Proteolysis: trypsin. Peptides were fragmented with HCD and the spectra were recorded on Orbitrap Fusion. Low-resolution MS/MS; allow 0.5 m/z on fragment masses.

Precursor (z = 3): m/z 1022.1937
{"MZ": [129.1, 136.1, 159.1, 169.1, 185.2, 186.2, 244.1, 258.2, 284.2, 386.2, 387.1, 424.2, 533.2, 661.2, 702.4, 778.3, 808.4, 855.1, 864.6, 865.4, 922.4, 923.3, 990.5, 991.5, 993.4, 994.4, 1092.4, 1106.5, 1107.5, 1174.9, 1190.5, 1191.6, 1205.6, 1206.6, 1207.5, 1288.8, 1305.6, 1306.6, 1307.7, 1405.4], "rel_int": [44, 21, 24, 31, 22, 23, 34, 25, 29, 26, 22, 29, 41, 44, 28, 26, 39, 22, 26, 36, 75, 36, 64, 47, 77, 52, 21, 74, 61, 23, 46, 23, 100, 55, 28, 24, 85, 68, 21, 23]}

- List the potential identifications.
  1) KDYQGWLVTVDPVSASIVLANFQEEQK - 0.99

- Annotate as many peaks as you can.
  1205.6 (y10), 1305.6 (b11), 993.4 (y8), 922.4 (y7), 1106.5 (y9), 1306.6 (b11 M+1), 990.5 (b8), 1107.5 (y9 M+1), 1206.6 (y10 M+1), 994.4 (y8 M+1), 991.5 (b8 M+1), 1190.5 (b10), 129.1 (y1-18), 661.2 (y5), 533.2 (y4), 808.4 (y6), 923.3 (y7 M+1), 244.1 (b2), 386.2 (y3-18), 778.3 (b6), 258.2 (y2-17 or y4-18^2), 159.1 (W immonium), 1191.6 (b10 M+1), 136.1 (Y immonium)